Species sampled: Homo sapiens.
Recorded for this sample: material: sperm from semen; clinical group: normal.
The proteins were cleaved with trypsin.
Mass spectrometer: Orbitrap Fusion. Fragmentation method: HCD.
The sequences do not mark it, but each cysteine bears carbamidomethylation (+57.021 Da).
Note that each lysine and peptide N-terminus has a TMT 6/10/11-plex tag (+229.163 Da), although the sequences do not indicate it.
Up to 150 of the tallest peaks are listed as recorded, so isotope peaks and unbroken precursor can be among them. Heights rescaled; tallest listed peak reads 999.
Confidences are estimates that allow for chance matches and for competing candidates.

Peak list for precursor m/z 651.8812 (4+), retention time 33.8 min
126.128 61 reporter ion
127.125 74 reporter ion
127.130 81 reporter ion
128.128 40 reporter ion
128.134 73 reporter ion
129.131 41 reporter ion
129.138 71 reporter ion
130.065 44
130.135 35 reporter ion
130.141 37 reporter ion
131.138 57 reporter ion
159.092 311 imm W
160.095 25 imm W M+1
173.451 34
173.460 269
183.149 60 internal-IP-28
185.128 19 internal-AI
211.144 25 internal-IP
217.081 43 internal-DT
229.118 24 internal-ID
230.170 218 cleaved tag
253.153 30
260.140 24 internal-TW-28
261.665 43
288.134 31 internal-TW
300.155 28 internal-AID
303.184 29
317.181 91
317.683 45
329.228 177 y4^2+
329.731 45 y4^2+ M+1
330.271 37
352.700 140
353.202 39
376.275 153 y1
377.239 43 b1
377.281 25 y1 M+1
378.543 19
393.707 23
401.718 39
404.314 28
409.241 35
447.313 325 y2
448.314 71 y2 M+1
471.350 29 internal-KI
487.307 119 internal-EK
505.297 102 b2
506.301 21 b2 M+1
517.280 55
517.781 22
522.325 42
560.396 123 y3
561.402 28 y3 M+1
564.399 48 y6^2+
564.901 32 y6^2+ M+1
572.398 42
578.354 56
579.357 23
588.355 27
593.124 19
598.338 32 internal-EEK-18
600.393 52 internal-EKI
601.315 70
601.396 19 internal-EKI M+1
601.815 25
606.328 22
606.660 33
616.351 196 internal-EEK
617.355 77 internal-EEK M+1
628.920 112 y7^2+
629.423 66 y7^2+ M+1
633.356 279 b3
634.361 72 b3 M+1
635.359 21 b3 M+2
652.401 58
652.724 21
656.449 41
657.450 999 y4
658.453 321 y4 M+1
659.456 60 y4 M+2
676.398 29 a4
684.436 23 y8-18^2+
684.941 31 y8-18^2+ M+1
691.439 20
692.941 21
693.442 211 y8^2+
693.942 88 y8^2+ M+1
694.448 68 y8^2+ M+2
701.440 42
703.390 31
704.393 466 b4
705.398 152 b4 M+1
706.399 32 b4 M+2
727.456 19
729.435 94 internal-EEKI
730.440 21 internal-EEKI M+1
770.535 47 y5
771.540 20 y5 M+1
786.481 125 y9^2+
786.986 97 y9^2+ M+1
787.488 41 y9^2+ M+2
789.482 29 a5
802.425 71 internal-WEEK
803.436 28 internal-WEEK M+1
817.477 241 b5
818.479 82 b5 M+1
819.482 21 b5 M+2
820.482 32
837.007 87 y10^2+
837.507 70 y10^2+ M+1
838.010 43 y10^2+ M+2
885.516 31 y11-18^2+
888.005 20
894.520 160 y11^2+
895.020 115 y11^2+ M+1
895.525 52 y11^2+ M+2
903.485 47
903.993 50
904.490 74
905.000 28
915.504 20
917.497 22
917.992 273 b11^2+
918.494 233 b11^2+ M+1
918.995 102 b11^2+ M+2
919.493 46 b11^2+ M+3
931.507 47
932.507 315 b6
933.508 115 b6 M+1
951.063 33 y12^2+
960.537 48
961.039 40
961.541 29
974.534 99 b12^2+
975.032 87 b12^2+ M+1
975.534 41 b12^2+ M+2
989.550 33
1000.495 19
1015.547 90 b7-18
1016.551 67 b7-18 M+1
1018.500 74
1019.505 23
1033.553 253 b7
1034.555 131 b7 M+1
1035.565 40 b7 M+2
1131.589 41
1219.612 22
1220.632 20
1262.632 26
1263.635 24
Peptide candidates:
#1 FQQAIDTWEEKIPLAK	0.99
Elemental formula: C113[13C]12H197N24[15N]3O32; Mass error: +1.0 ppm; Explained intensity: 80%; Backbone bonds with an ion: 15 of 15; Protein: Outer dynein arm-docking complex subunit 4 (ODAD4, Q96NG3); Residues: 376-391; Organism: Homo sapiens; Measured neutral mass: 2603.496 Da; Residues the ladder does not order: none
Likely also present: IPETFNMAEIMAK [z=3] - 578.354 -> y3; 691.439 -> y4; 820.482 -> y5; 931.507 -> b6; 1262.632 -> b9